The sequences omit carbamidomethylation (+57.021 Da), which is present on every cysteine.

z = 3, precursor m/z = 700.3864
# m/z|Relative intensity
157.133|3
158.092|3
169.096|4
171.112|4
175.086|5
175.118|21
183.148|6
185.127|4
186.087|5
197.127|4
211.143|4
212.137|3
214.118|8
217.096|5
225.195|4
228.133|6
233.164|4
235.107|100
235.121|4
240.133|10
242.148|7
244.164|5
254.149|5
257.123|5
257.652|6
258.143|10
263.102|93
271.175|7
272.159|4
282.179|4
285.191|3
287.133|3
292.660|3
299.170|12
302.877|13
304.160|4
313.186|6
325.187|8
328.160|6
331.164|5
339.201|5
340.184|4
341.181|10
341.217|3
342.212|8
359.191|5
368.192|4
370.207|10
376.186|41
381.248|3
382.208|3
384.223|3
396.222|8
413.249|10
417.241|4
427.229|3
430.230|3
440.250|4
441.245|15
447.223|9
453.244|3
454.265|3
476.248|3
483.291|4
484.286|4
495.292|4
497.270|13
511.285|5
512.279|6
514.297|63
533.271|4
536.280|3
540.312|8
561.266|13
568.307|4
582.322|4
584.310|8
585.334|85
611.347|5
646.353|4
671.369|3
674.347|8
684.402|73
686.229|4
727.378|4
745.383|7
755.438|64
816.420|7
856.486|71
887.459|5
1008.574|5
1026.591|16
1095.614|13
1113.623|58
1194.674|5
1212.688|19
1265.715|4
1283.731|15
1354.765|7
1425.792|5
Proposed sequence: DFLAGGIAAAVSK[Acetyl]TAVAPIER
Probability correct: 99%
Precursor mass error: -2.3 ppm; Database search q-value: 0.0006; Precursor neutral mass: 2098.137 Da; Order taken from the database: D1-F2
Interpreted peaks: 157.133 internal LA-CO | 158.092 y1-NH3 | 169.096 internal AP | 171.112 internal GI | 175.118 y1 | 183.148 internal PI-CO | 185.127 internal LA | 186.087 internal AGG | 211.143 internal PI | 214.118 internal AAA | 228.133 internal GGI | 235.107 a2 | 240.133 internal SK[Acetyl]-H2O | 242.148 internal LAG | 244.164 internal K[Acetyl]T-CO | 254.149 internal K[Acetyl]T-H2O | 257.652 y4(2+) | 258.143 internal SK[Acetyl] | 263.102 b2 | 272.159 internal K[Acetyl]T | 282.179 internal API | 287.133 y2-NH3 | 299.170 internal LAGG | 304.160 y2 | 313.186 internal GIAA | 339.201 internal AVAP | 340.184 internal PIE | 341.181 internal SK[Acetyl]T-H2O | 359.191 internal SK[Acetyl]T | 376.186 b3 | 381.248 internal VAPI | 417.241 y3 | 430.230 internal SK[Acetyl]TA | 447.223 b4 | 497.270 y4-NH3 | 514.297 y4 | 533.271 a6 | 561.266 b6 | 568.307 y5-NH3 | 585.334 y5 | 646.353 a7 | 674.347 b7 | 684.402 y6 | 727.378 b8-H2O | 745.383 b8 | 755.438 y7 | 816.420 b9 | 856.486 y8 | 887.459 b10 | 1008.574 y9-H2O | 1026.591 y9 | 1095.614 y10-H2O | 1113.623 y10 | 1194.674 y11-H2O | 1212.688 y11 | 1265.715 y12-H2O | 1283.731 y12 | 1354.765 y13 | 1425.792 y14

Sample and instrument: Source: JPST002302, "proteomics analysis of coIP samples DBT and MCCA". Taxonomy: Mus musculus. Conditions of this sample: genotype: wild type; treatment: anti-MCCA antibody pull-down. The digestion used trypsin. The peptide ions were fragmented by HCD; the mass spectrometer was Q Exactive.